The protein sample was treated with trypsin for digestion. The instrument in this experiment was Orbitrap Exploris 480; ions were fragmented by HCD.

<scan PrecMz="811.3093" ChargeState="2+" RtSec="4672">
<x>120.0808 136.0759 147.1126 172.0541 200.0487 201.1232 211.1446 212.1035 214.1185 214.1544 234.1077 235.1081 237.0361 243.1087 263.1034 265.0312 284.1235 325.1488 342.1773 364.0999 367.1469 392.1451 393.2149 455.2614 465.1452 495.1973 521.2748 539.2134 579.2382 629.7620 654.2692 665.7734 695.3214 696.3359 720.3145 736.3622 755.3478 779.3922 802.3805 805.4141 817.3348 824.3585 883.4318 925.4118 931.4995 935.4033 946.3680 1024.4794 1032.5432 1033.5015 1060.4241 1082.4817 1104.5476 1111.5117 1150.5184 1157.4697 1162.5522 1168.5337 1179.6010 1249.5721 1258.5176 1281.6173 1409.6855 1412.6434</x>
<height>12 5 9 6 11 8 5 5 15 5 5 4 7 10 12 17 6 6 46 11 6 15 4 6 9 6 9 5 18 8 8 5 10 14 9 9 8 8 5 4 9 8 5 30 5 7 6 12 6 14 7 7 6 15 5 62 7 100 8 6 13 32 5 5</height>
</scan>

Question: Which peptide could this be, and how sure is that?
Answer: DC[Methylthio]VTPNEYTAAC[Methylthio]SR
Est. probability: 99%

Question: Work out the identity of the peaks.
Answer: 136.0759: Imm-Y, 237.0361: a2, 265.0312: b2, 364.0999: b3, 465.1452: b4, 579.2382: y10++, 629.7620: y11++, 654.2692: y6, 817.3348: y7, 946.3680: y8, 1060.4241: y9, 1157.4697: y10, 1258.5176: y11

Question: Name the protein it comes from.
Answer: Vacuolar protein sorting-associated protein 28 homolog (Vps28, B5DEN9), residues 66 to 79 (shared; other genes: 1).

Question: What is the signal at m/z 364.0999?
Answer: Assignment for m/z 364.0999: b3, i.e. the first 3 residues (DCV), charge 1+.

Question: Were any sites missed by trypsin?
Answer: None present.

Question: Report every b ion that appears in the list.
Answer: b2, b3 and b4.